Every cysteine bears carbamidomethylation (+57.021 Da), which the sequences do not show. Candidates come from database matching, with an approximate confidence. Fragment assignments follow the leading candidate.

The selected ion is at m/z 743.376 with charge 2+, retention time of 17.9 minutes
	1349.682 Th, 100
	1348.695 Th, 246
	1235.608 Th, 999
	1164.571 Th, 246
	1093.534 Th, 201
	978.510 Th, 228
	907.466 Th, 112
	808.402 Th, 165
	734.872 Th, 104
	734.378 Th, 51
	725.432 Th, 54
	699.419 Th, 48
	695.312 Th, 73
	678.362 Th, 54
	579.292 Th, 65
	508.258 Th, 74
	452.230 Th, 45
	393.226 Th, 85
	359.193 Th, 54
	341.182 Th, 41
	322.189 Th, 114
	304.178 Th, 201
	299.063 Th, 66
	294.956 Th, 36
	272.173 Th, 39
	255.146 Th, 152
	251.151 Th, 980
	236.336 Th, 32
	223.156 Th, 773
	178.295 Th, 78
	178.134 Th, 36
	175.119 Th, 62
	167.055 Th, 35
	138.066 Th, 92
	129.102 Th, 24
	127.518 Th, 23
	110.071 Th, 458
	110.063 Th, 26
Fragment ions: y1 +R (175.12), y3 +NY (452.23), y5 +NE (695.31), y6 +I (808.40), y7 +V (907.47), y8 +A (978.51), y9 +D (1093.53), y10 +A (1164.57), y11 +A (1235.61), y12 +L (1348.70), b2 +HL (251.15), b3 +A (322.19), b4 +A (393.23), b5 +D (508.26), b6 +A (579.29), b7 +V (678.36), b3-18 (304.18), a2 (223.16), parent-18^2 (734.38), parent-17^2 (734.87), H immonium (110.07)
First choice: HLAADAVINENYR
Match probability: 99%
Observed mass: 1484.737 Da
Order not shown by the fragments: N9-E10, N11-Y12

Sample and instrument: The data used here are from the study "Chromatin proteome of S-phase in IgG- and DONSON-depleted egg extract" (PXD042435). The sample originates from Xenopus laevis. Experimental condition: material: egg extract replicating chromatin; fraction: band 06. For digestion, trypsin was used. Tandem mass spectra were obtained on Orbitrap Fusion Lumos.